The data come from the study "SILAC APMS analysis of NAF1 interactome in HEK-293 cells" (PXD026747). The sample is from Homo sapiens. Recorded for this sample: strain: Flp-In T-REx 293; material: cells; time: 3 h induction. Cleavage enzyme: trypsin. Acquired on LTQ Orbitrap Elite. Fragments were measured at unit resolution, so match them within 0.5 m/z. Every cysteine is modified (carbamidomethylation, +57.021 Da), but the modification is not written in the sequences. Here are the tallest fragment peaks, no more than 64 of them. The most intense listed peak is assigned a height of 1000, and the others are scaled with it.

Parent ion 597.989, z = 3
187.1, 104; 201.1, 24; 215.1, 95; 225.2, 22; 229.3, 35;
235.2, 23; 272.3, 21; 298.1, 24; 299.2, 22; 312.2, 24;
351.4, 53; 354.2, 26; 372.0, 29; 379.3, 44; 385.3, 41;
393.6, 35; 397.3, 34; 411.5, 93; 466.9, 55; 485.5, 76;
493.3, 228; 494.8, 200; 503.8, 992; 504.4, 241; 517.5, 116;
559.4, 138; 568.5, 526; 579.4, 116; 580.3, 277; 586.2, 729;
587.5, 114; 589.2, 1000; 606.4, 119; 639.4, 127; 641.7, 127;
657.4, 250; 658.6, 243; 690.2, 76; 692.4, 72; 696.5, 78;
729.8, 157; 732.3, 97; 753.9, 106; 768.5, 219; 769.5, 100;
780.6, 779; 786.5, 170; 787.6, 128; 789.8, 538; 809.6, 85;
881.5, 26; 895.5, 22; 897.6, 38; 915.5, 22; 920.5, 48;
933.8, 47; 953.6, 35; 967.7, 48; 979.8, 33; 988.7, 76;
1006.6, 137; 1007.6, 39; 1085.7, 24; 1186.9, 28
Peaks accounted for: 493.3 y4; 606.4 y5; 1006.6 y9; 503.8 y9 2+; 568.5 y10 2+; 789.8 y14 2+; 215.1 b2; 657.4 b6; 786.5 b7; 1085.7 b10; 494.8 y9-H2O 2+; 559.4 y10-H2O 2+; 780.6 y14-H2O 2+; 298.1 b3-H2O; 639.4 b6-H2O; 768.5 b7-H2O; 769.5 b7-H2O iso1; 1007.6 y9 iso1
Putative peptide: TITLEVEPSDTIENVK(+4)
Confidence: probable
Chemical formula: C77H126[2H]4N18O30; Share of listed intensity explained: 49%; Bond coverage: 6 of 15; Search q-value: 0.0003; Precursor neutral mass: 1790.945 Da; Order not shown by the fragments: T1-I2, T3-V6, P8-D10, E13-K16